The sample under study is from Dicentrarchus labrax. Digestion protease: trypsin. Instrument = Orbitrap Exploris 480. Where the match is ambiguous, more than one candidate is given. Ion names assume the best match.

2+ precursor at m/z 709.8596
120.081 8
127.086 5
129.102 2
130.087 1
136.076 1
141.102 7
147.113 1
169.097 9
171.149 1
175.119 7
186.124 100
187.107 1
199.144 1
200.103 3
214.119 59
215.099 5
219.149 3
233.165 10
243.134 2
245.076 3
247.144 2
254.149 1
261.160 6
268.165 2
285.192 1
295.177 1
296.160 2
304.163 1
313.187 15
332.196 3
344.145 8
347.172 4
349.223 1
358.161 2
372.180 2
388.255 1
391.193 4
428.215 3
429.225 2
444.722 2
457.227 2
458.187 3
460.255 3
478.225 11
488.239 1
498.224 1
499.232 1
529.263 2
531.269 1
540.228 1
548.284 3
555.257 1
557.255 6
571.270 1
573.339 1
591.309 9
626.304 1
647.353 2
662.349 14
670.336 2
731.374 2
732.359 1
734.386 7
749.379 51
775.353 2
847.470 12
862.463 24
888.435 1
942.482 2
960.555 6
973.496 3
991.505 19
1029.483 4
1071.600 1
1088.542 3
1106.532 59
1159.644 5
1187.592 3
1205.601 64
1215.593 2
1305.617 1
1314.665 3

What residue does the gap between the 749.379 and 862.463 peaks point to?
The residue matching the gap of 113.084 is leucine or isoleucine (L/I), residue mass 113.084.

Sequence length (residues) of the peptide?
Its length is 13 residues.

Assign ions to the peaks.
y1 = 175.12, y2 = 304.16, y3 = 391.19, y4 = 478.23, y5 = 591.31, y6 = 662.35, y7 = 749.38, y8 = 862.46, y9 = 991.51, y10 = 1106.53, y11 = 1205.60, b2 = 214.12, b3 = 313.19, b4 = 428.22, b5 = 557.26, b6 = 670.34, y7-H2O = 731.37, y7-NH3 = 732.36, y9-H2O = 973.50, y11-H2O = 1187.59, b3-H2O = 295.18, b3-NH3 = 296.16, b5-NH3 = 540.23, a2 = 186.12, a3 = 285.19, a5 = 529.26, VV-CO internal = 171.15, VV internal = 199.14, EI internal = 243.13, DE internal = 245.08, VDE internal = 344.15, DEI internal = 358.16, VDEI internal = 457.23

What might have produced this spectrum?
1. NVVDEISALSSER | 99%
Probable co-eluting peptide: IFAQIISVC[Carbamidomethyl]VAAK/2 at m/z 710.40, with y1 = 147.11, b2 = 261.16, b3 = 332.20, y4 = 388.26, b4 = 460.26, y5 = 548.28, b5 = 573.34, y6 = 647.35, y7 = 734.39, y8 = 847.47, y9 = 960.56, y11 = 1159.64